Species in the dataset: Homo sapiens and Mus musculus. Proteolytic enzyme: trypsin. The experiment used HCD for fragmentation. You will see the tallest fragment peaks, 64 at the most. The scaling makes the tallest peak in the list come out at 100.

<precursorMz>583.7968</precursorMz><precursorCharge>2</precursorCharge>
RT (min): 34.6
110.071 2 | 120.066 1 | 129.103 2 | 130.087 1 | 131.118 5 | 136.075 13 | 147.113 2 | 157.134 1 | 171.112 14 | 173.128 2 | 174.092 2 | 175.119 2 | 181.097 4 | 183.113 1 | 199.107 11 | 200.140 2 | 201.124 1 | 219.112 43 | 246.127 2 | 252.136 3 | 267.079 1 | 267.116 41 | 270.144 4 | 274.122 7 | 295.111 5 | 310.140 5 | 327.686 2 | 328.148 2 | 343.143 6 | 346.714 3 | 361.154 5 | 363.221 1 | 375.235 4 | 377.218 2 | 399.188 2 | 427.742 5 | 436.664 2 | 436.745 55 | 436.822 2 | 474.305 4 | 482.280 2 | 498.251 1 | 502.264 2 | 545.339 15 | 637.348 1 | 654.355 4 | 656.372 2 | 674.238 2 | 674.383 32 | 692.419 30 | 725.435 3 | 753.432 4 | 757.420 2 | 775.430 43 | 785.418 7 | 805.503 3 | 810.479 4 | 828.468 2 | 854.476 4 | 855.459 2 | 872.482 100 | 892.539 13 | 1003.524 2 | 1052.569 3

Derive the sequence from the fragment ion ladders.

Precursor record: m/z 583.7968 | charge 2+ | neutral mass 1165.579 Da.

y ions: C-terminus first, starting mass water plus a proton (19.018):
y1 120.066: +101.048 = T
y3 375.235: +255.169 = a mass that would fit R + V
y4 474.305: +99.070 = V
y5 545.339: +71.034 = A
y6 674.383: +129.044 = E
y7 775.430: +101.047 = T
y8 872.482: +97.052 = P
y9 1003.524: +131.042 = M
What is left from the last y ion to MH+: 163.06 = Y

Together the steps give YMPTEAV[255.169]T, with each open stretch written as its mass.

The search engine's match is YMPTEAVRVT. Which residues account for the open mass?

255.169: RV, 255.170 by calculation
Its calculated mass is 1165.580 Da, and the precursor gives 1165.579.

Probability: 99%
Annotation: 120.066 -> y1 +T; 375.235 -> y3 +RV; 474.305 -> y4 +V; 545.339 -> y5 +A; 674.383 -> y6 +E; 775.430 -> y7 +T; 872.482 -> y8 +P; 436.745 -> y8++; 1003.524 -> y9 +M; 502.264 -> y9++; 295.111 -> b2 +YM; 201.124 -> y2-H2O; 656.372 -> y6-H2O; 757.420 -> y7-H2O; 854.476 -> y8-H2O; 855.459 -> y8-NH3; 427.742 -> y8-H2O++; 267.116 -> a2; 171.112 -> internal AV; 181.097 -> internal PT-H2O; 199.107 -> internal PT; 310.140 -> internal PTE-H2O; 328.148 -> internal PTE; 399.188 -> internal PTEA; 654.355 -> internal PTEAVR; 136.075 -> immonium Y
Probable second peptide in the scan: LC(+57.02)SIPIHGIR, 2+, precursor 583.33. Ions: 175.119 -> y1; 274.122 -> b2; 361.154 -> b3; 482.280 -> y4; 692.419 -> y6; 805.503 -> y7; 892.539 -> y8; 1052.569 -> y9